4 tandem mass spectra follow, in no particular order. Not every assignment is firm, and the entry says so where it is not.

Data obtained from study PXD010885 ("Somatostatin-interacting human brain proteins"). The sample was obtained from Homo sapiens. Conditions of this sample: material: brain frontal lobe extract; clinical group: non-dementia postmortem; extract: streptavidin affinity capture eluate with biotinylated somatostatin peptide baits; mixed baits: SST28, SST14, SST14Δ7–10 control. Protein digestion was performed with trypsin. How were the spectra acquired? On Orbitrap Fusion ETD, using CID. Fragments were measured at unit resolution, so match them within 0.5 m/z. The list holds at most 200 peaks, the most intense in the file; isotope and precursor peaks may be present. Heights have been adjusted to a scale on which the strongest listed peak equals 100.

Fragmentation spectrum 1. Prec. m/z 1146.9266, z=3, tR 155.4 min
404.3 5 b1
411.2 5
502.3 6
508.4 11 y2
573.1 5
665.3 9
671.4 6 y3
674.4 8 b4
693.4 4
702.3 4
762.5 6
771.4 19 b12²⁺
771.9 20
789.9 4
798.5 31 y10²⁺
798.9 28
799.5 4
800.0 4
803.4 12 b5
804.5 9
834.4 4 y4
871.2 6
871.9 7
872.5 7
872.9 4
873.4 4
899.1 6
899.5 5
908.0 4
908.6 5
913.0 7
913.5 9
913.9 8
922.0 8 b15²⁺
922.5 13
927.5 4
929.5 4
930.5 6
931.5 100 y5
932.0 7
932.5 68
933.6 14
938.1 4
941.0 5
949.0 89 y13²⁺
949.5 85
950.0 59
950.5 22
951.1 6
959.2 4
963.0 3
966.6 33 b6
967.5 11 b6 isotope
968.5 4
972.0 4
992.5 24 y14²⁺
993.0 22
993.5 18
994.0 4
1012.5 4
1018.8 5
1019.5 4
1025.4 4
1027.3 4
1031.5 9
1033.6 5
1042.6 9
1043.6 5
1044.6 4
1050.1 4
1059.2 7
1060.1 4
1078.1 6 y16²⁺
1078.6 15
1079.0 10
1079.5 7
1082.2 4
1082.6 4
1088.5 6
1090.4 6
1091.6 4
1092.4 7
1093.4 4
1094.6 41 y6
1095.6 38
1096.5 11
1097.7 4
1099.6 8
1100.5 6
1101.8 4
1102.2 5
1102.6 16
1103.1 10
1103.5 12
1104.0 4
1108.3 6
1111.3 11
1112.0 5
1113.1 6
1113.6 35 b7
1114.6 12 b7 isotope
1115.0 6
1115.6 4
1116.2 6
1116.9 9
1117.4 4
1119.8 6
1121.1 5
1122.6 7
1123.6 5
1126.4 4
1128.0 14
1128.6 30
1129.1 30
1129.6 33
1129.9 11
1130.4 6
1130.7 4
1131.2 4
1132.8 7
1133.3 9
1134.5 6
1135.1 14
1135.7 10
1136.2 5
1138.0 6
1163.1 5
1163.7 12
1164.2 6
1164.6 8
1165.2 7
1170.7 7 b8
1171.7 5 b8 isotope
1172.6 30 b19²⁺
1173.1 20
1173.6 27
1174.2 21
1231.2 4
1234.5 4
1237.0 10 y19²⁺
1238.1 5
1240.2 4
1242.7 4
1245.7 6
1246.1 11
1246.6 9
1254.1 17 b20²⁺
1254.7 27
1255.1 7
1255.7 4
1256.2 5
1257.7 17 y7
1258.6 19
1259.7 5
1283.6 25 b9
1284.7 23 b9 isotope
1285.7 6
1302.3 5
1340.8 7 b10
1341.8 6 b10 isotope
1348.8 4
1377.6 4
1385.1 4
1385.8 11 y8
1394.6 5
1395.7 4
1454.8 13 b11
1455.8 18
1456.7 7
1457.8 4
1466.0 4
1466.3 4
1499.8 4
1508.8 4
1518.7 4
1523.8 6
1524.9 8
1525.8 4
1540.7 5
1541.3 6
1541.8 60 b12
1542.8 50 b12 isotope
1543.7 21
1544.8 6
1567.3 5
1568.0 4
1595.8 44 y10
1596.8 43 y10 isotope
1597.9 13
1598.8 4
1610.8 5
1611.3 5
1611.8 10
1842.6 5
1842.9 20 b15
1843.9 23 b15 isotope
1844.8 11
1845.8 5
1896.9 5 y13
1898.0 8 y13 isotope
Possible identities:
* (itraq8)-VGNVEYFGLGNSPGFPLQYYPYYGK(itraq8) selected as M+1, 0.50
* (itraq8)-VGNVEYFGLGN(deam)SPGFPLQYYPYYGK(itraq8), 0.30
* (itraq8)-VGNVEYFGLGNSPGFPLQ(deam)YYPYYGK(itraq8), 0.05
Measured neutral mass: 3437.758 Da (M+1 peak)

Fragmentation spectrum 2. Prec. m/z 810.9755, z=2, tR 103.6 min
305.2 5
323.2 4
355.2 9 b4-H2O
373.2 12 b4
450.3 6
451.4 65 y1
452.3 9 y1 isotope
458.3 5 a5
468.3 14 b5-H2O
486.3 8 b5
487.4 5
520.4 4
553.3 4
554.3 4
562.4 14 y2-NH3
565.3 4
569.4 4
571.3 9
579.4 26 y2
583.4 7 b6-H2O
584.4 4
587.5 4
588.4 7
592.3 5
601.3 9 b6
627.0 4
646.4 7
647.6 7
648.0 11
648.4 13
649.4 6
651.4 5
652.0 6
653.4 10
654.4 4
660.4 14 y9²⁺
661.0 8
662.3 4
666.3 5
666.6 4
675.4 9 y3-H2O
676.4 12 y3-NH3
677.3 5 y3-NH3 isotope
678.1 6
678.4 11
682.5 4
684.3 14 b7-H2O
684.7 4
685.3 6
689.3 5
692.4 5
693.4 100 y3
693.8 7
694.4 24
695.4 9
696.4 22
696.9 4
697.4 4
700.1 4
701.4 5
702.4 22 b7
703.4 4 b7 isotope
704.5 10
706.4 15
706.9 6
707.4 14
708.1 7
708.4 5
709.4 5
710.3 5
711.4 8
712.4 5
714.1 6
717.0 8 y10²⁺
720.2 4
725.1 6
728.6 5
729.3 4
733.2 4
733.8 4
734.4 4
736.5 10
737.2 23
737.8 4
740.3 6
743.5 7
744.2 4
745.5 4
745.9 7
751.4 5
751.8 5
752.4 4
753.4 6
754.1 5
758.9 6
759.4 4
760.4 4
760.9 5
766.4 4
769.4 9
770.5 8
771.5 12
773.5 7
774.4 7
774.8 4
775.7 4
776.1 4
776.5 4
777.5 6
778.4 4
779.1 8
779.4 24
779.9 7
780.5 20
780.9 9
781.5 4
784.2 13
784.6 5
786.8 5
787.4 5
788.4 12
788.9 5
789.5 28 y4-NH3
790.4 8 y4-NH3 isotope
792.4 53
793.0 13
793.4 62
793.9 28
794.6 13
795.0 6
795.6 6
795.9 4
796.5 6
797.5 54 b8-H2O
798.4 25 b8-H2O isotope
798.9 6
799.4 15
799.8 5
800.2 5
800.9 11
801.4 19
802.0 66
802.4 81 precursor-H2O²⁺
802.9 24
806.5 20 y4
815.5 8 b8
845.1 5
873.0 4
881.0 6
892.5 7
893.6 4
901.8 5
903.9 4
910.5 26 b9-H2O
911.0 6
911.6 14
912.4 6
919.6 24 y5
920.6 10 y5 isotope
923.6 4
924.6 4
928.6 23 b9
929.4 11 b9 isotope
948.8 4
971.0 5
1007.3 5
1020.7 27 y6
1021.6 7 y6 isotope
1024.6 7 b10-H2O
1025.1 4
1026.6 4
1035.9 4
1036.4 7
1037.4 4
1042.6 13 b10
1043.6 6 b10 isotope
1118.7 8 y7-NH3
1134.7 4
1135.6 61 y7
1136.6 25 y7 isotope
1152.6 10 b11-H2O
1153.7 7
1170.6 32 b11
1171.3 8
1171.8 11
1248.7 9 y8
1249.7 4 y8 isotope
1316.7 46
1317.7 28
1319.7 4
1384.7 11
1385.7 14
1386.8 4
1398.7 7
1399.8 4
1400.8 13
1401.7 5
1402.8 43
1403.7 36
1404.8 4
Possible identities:
* TSIAIDTIINQK(itraq8), 0.99
Calculated monoisotopic mass: 1619.9401 Da
Precursor mass error: -2.2 ppm
Share of listed intensity explained: 39%
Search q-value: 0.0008
Measured neutral mass: 1619.936 Da
Order not shown by the fragments: T1-S2

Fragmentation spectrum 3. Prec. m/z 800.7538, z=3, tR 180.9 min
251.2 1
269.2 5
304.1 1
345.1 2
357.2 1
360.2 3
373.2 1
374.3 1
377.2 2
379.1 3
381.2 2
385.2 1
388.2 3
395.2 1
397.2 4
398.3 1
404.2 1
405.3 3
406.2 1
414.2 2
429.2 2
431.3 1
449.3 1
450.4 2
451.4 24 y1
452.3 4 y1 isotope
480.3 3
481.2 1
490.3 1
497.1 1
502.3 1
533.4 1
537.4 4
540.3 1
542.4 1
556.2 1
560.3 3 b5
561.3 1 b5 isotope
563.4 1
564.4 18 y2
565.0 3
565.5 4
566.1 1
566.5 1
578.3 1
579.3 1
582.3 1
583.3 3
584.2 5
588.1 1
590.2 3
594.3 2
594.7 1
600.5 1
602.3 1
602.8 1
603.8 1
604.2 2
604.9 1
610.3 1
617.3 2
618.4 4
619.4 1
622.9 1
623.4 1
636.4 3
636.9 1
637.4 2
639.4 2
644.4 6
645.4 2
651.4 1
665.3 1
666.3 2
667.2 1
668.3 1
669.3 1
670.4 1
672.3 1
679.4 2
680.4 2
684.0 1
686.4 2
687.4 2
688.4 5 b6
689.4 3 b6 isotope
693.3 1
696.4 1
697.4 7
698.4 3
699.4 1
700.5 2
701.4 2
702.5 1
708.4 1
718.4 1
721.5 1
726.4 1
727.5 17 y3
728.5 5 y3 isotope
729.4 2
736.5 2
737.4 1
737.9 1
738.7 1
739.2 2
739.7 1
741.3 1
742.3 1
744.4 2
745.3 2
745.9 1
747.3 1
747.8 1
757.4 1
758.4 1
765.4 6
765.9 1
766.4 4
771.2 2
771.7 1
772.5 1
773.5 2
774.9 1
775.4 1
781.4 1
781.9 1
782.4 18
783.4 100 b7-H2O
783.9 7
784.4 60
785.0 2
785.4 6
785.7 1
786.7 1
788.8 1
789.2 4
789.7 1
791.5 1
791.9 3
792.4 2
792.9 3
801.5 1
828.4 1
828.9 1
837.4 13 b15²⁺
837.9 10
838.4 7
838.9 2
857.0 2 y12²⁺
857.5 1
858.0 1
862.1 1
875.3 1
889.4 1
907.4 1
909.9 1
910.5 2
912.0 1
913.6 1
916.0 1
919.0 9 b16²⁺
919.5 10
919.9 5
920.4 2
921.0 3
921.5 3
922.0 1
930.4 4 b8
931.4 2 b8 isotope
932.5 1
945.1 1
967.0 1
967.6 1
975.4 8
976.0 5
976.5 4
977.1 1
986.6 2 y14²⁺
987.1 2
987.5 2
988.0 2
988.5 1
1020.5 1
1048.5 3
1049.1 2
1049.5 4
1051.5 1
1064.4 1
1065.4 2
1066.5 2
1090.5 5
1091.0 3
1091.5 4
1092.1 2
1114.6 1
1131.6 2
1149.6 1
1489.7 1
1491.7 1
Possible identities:
* ADLEMQIESLTEELAYLK(itraq8), 0.85
Calculated monoisotopic mass: 2399.2448 Da
Precursor mass error: -2.2 ppm
Share of listed intensity explained: 33%
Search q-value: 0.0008
Measured neutral mass: 2399.240 Da
Order not shown by the fragments: A1-E4, I7-E8, S9-A15

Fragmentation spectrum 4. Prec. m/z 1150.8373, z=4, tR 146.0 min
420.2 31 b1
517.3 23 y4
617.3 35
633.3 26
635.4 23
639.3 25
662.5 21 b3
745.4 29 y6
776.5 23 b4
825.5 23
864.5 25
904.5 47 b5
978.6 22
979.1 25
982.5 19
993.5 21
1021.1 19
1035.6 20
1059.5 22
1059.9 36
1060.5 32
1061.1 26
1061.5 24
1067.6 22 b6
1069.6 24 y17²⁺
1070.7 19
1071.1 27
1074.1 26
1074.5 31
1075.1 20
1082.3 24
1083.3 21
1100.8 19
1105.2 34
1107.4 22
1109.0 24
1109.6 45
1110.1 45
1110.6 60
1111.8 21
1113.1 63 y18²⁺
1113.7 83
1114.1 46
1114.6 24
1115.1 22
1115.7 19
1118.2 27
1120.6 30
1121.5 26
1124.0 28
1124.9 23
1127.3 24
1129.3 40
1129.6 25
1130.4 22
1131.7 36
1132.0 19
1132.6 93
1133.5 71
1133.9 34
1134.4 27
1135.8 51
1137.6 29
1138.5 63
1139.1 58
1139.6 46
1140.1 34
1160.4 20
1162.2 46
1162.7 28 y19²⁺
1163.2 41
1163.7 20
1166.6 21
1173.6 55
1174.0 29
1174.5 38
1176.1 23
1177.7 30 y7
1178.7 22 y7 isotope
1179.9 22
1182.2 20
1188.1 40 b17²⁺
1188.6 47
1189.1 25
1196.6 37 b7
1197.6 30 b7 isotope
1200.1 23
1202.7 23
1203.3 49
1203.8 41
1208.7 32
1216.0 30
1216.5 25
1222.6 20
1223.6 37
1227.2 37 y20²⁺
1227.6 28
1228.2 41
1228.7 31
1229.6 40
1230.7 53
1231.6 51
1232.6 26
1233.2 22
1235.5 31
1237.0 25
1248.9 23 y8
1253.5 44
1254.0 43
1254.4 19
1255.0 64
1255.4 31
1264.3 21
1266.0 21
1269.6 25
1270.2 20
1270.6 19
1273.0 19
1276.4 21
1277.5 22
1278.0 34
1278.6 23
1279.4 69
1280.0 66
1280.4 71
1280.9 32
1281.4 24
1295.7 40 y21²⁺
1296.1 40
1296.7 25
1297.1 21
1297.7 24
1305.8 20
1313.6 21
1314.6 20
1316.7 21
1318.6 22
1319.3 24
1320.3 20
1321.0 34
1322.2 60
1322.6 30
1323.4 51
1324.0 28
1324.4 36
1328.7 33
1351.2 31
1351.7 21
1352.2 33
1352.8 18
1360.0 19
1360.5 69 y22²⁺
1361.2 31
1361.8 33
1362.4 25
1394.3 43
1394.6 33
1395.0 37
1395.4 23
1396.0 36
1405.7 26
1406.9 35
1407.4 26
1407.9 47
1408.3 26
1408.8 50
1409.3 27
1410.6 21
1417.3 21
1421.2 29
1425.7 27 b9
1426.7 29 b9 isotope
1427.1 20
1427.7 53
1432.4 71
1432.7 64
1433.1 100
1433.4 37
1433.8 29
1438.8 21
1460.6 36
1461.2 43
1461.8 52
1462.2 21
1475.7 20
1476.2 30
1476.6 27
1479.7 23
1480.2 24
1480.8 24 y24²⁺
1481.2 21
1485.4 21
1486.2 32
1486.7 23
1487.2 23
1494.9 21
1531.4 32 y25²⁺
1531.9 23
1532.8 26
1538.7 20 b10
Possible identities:
* (itraq8)-DIENQYETQITQIEHEVSSSGQEVQSSAK(itraq8)EVTQLR selected as M+1, 0.70
* (itraq8)-DIENQYETQ(deam)ITQIEHEVSSSGQEVQSSAK(itraq8)EVTQLR, 0.10
* (itraq8)-DIEN(deam)QYETQITQIEHEVSSSGQEVQSSAK(itraq8)EVTQLR, 0.05
* (itraq8)-DIENQYETQITQ(deam)IEHEVSSSGQEVQSSAK(itraq8)EVTQLR, 0.05
The extra dalton could be deamidation or an isotope peak.
Measured neutral mass: 4599.320 Da (M+1 peak)